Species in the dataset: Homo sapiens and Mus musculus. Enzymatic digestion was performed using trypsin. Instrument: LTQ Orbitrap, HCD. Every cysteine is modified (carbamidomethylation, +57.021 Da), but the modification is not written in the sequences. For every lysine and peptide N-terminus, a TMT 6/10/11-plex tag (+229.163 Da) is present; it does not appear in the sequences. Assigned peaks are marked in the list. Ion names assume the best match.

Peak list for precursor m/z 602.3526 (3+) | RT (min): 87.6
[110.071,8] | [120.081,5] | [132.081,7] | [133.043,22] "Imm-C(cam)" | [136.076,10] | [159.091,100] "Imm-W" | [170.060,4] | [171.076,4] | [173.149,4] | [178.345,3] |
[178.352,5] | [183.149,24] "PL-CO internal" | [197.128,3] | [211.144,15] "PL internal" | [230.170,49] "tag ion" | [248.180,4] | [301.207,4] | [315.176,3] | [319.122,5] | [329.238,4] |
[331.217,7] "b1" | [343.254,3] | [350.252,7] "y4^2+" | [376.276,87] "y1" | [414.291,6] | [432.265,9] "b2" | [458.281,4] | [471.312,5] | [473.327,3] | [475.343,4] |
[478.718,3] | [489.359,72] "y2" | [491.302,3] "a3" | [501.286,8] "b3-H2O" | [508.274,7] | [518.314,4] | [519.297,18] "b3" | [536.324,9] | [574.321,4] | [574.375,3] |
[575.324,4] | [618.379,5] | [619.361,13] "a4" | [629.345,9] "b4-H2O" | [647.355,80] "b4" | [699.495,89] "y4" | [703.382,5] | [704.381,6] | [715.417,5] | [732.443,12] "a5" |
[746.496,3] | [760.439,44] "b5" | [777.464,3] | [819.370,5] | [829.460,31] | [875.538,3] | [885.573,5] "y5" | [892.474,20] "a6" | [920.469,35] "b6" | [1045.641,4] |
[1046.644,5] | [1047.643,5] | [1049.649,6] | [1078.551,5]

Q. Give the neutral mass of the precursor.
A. 1804.036 Da, found by subtracting 1.00728 from the m/z and multiplying the difference by 3.

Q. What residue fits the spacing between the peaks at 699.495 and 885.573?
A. The spacing comes out at 186.078. That corresponds to tryptophan (W), residue mass 186.079.

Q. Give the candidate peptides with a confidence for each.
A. TTSQLCWPLLK [very strong]

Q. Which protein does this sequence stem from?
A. Exportin-5 (XPO5, Q9HAV4, Homo sapiens), residues 1047 to 1057.

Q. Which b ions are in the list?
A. b1, b2, b3, b4, b5 and b6.

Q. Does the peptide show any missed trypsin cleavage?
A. No, none.